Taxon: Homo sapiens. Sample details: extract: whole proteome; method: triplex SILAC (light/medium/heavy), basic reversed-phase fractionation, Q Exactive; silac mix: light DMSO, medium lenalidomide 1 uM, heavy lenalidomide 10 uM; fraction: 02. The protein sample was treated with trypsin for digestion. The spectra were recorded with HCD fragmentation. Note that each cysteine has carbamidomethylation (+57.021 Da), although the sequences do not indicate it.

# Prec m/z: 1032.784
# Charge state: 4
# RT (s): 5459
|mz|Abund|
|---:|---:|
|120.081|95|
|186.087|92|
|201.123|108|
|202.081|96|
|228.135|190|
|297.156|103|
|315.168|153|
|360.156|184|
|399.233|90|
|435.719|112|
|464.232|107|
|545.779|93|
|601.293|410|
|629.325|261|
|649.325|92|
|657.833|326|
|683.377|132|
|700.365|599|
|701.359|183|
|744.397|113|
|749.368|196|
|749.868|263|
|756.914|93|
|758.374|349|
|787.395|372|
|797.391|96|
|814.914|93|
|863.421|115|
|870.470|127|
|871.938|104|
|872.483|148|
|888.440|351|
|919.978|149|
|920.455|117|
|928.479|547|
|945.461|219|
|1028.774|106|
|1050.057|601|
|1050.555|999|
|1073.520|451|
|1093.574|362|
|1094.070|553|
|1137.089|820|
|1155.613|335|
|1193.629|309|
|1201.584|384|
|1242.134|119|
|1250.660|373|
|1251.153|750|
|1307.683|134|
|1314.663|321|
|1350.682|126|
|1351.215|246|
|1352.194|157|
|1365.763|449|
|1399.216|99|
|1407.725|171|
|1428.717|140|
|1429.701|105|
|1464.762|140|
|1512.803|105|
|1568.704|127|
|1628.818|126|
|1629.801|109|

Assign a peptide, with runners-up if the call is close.
RLETEASTGQQLNSLNLSSPFDLNFPLPGEKGPACLVK 0.99

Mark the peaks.
imm F	120.081
int GQ	186.087
int SL	201.123
int NS	202.081
int LN	228.135
b5^2	315.168
int PFD	360.156
b3	399.233
b8-H2O^2	435.719
b9-H2O^2	464.232
b11^2	601.293
b5	629.325
b12-NH3^2	649.325
b12^2	657.833
y13^2	683.377
b6	700.365
y7	744.397
b14-H2O^2	749.368
b14-NH3^2	749.868
y14^2	756.914
b14^2	758.374
b7	787.395
b15^2	814.914
b16-NH3^2	863.421
y16^2	870.470
b16^2	871.938
b8	888.440
b17-NH3^2	919.978
b17^2	928.479
b9	945.461
y19^2	1050.057
y19^2 M+1	1050.555
b10	1073.520
y20^2	1093.574
y20^2 M+1	1094.070
y21^2	1137.089
y11	1155.613
y22^2	1193.629
b11	1201.584
y23-NH3^2	1242.134
y23^2	1250.660
y23^2 M+1	1251.153
b12	1314.663
y25^2	1350.682
y13	1365.763
y26-NH3^2	1399.216
y26^2	1407.725
b13	1428.717
y14	1512.803
b15	1628.818

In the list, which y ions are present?
y7, y11, y13, y14, y16, y19, y20, y21, y22, y23, y25 and y26.

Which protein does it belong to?
Mini-chromosome maintenance complex-binding protein (MCMBP, Q9BTE3), residues 205 to 242.